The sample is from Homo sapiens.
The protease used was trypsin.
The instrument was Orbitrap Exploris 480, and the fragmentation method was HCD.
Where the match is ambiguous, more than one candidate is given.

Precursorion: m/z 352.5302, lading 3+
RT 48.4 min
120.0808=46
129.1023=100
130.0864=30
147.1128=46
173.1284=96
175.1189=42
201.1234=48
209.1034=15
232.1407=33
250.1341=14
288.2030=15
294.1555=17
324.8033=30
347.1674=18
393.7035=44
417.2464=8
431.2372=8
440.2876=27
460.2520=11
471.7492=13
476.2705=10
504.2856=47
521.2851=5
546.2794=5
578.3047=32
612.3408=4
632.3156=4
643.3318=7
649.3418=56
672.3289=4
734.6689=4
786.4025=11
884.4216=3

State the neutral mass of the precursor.
1054.569 Da [(m/z − 1.00728) × 3].

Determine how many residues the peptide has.
Length: 9 residues.

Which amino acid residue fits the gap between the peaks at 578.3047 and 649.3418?
The step is 71.0371; alanine (A) has residue mass 71.0371 and matches it.

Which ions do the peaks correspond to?
175.1189: y1 +R
431.2372: y3 +QQ
578.3047: y4 +F
649.3418: y5 +A
786.4025: y6 +H
393.7035: y6 2+
471.7492: y8 2+ +GV
632.3156: y5-NH3
294.1555: GVH internal
120.0808: imm. F

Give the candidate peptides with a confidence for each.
{"IGVHAFQQR": "99%"}

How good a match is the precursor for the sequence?
Against the calculated m/z of 352.5297, the error is +1.5 ppm.

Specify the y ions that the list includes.
y1, y3, y4, y5, y6 and y8.

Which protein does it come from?
Ubiquitin-like protein ISG15 (ISG15, P05161), residues 36 to 44.

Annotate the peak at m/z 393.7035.
You are looking at y6 2+ at m/z 393.7035, which corresponds to the last 6 residues (HAFQQR), charge 2+.